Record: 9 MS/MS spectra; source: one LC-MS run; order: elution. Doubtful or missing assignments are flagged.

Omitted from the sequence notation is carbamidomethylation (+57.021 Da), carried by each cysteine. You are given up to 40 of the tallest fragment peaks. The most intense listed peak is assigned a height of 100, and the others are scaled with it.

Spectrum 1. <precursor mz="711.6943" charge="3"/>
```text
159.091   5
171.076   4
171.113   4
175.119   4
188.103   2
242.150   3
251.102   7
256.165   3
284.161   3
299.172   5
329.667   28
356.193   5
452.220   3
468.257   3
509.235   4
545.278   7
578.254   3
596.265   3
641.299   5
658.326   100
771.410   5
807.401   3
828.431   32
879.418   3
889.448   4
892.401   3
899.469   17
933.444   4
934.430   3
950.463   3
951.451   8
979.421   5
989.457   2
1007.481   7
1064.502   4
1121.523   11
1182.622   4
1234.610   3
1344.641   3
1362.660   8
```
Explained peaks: [(175.119, "y1"), (545.278, "y5"), (658.326, "y6"), (329.667, "y6 2+"), (771.410, "y7"), (828.431, "y8"), (899.469, "y9"), (1182.622, "y12"), (889.448, "y19 2+"), (171.113, "b2"), (299.172, "b3"), (356.193, "b4"), (807.401, "b9"), (951.451, "b11"), (1064.502, "b12"), (1121.523, "b13"), (1234.610, "b14"), (1362.660, "b16"), (641.299, "y6-NH3"), (933.444, "b11-H2O"), (934.430, "b11-NH3"), (171.076, "GP(+15.99) internal"), (242.150, "LQ internal"), (284.161, "P(+15.99)GL internal"), (509.235, "P(+15.99)P(+15.99)GPAG internal")]
Best candidate: GLQGP(+15.99)P(+15.99)GPAGSP(+15.99)GLAGLP(+15.99)GQQGR
Probability correct: 0.40
Next best: GLQGPP(+15.99)GP(+15.99)AGSP(+15.99)GLAGLP(+15.99)GQQGR (prob. 0.30)
The site of the modification is ambiguous.

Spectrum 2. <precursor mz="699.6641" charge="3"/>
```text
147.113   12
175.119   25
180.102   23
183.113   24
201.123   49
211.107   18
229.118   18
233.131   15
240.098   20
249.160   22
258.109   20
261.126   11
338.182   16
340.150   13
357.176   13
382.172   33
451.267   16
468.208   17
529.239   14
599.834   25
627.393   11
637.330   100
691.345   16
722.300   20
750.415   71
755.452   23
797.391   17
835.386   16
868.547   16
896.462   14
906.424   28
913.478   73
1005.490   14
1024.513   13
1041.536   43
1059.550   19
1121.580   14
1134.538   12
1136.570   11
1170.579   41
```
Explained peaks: [(147.113, "y1"), (691.345, "y6"), (1059.550, "y10"), (1041.536, "y10-H2O")]
Best candidate: ETYYYLGM(+15.99)PGTICPTSVK isolated at M+1
Probability correct: 0.40
Next best: nothing close

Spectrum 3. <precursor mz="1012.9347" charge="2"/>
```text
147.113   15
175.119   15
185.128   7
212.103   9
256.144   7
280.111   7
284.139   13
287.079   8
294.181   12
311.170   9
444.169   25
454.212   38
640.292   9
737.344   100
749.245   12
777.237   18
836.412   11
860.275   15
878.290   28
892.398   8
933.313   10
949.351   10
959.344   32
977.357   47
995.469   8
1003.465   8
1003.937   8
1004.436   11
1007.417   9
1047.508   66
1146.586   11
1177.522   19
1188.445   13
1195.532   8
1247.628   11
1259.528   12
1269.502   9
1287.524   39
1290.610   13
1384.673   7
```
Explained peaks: [(147.113, "y1"), (294.181, "y2"), (454.212, "y3"), (640.292, "y4"), (737.344, "y5"), (836.412, "y6"), (1047.508, "y8"), (1146.586, "y9"), (1247.628, "y10"), (1384.673, "y11"), (777.237, "b6"), (878.290, "b7"), (977.357, "b8"), (1188.445, "b10"), (1287.524, "b11"), (860.275, "b7-H2O"), (959.344, "b8-H2O"), (1269.502, "b11-H2O"), (749.245, "a6"), (1259.528, "a11"), (212.103, "PN internal"), (256.144, "PW-CO internal"), (284.139, "PW internal"), (311.170, "VPN internal"), (444.169, "PWC internal")]
Best candidate: GCCFDHTVPNVPWCFK isolated at M+1
Probability correct: 0.99
Next best: nothing close

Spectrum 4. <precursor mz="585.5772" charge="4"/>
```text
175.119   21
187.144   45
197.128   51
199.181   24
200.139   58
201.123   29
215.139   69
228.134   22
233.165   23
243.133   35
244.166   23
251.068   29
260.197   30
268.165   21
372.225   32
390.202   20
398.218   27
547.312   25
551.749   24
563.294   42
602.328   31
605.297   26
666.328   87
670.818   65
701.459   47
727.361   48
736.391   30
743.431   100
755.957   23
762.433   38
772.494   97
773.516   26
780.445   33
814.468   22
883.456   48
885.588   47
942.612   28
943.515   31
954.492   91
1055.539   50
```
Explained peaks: [(260.197, "y2"), (701.459, "y6"), (772.494, "y7"), (885.588, "y8"), (563.294, "b5"), (605.297, "b10 2+"), (670.818, "b11 2+"), (727.361, "b12 2+")]
Best candidate: KPAEHPKYEEMIIAAIKELK isolated at M+1
Probability correct: 0.90
Next best: nothing close

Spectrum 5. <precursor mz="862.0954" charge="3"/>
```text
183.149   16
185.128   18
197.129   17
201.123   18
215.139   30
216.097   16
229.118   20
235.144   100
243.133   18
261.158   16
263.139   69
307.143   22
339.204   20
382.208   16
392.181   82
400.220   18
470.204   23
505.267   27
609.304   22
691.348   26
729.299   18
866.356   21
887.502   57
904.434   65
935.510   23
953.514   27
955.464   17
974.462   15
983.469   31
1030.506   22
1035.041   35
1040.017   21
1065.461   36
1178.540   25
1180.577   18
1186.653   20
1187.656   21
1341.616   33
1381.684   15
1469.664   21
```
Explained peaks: [(307.143, "y2"), (470.204, "y3"), (729.299, "y5"), (866.356, "y6"), (1065.461, "y8"), (1178.540, "y9"), (1341.616, "y10"), (1469.664, "y11"), (904.434, "y14 2+"), (983.469, "y16 2+"), (1040.017, "y17 2+"), (263.139, "b2"), (392.181, "b3"), (505.267, "b4"), (974.462, "y16-H2O 2+"), (235.144, "a2"), (185.128, "LA internal"), (201.123, "VE-CO internal"), (215.139, "EI-CO internal"), (229.118, "VE internal"), (243.133, "EI internal"), (339.204, "PLQ internal")]
Best candidate: YVEIIGTPLQQYLAQHCVYCK isolated at M+1
Probability correct: 0.99
Next best: nothing close

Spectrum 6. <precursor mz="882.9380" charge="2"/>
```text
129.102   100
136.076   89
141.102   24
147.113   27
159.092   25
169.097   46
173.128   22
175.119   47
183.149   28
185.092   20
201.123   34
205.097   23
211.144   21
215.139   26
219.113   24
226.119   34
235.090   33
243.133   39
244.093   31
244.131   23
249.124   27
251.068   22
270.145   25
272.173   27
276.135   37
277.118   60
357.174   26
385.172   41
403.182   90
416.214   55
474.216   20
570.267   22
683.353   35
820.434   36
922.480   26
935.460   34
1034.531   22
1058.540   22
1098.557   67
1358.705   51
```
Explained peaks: [(147.113, "y1"), (416.214, "y4"), (1098.557, "y10"), (277.118, "b2"), (129.102, "y1-H2O"), (244.131, "y2-H2O"), (249.124, "a2")]
Best candidate: FEIEFPPNNFIPGDK isolated at M+1
Probability correct: 0.80
Next best: nothing close

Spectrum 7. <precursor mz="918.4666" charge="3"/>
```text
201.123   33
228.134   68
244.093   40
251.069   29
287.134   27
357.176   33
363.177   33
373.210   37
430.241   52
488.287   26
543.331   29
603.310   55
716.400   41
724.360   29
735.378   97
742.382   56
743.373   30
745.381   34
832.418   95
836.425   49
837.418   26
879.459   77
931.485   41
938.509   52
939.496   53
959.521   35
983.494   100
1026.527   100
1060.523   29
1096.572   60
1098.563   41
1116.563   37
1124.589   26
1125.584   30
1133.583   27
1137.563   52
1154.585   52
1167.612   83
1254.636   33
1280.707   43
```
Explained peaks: [(488.287, "y4"), (603.310, "y5"), (716.400, "y6"), (879.459, "y7"), (1026.527, "y8"), (1154.585, "y9"), (742.382, "b7"), (938.509, "b9"), (1124.589, "b10"), (1137.563, "y9-NH3"), (287.134, "NTA internal"), (357.176, "LDQ internal"), (1125.584, "b10 isotope")]
Best candidate: VKNNTANPVWEETLQFYLDQNVK isolated at M+3
Probability correct: 0.90
Next best: nothing close

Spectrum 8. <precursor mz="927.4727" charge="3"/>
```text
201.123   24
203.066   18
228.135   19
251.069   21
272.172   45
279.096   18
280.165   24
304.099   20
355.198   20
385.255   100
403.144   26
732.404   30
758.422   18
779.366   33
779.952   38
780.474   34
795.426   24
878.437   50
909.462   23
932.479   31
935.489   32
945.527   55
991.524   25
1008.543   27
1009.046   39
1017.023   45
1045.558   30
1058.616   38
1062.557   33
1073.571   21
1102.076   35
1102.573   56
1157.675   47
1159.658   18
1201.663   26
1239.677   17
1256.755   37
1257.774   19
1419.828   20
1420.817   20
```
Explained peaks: [(732.404, "y7"), (945.527, "y9"), (1058.616, "y10"), (1157.675, "y11"), (1256.755, "y12"), (1419.828, "y13"), (935.489, "y17 2+"), (1017.023, "y18 2+"), (1073.571, "y19 2+"), (1102.076, "y20 2+"), (279.096, "b2"), (201.123, "y2-NH3"), (304.099, "GMD internal"), (355.198, "PSIG internal"), (1102.573, "y20 2+ isotope")]
Best candidate: YDPSIGIYGMDFYVVLGRPGFNVAK isolated at M+2
Probability correct: 0.90
Next best: nothing close

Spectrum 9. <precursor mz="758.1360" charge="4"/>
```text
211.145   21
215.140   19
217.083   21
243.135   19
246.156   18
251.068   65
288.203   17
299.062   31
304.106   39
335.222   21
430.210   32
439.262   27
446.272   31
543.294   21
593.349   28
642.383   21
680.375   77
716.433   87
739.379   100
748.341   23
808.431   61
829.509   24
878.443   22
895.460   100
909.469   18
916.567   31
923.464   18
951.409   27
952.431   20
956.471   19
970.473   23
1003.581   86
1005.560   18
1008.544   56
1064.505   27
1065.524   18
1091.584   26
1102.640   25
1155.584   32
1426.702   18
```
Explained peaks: [(246.156, "y2"), (446.272, "y4"), (680.375, "y6"), (808.431, "y7"), (895.460, "y8"), (1008.544, "y9"), (1155.584, "y10"), (1426.702, "y13"), (1064.505, "b10"), (878.443, "y8-NH3"), (1091.584, "y10-CH4SO"), (430.210, "PFGQ internal"), (543.294, "PFGQL internal")]
Best candidate: ASSEFPFGQLPVLEVDGVM(+15.99)LSQSFSIAR isolated at M+2
Probability correct: 0.90
Next best: nothing close

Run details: Sample species: Pocillopora acuta. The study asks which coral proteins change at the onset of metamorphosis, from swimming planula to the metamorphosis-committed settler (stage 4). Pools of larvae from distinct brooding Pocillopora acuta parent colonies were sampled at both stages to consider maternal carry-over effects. Experimental condition: material: whole larvae (pool of 10); time: stage 4 settler. Digest: trypsin. The fragmentation method was HCD, and the measurements were made on Q Exactive HF.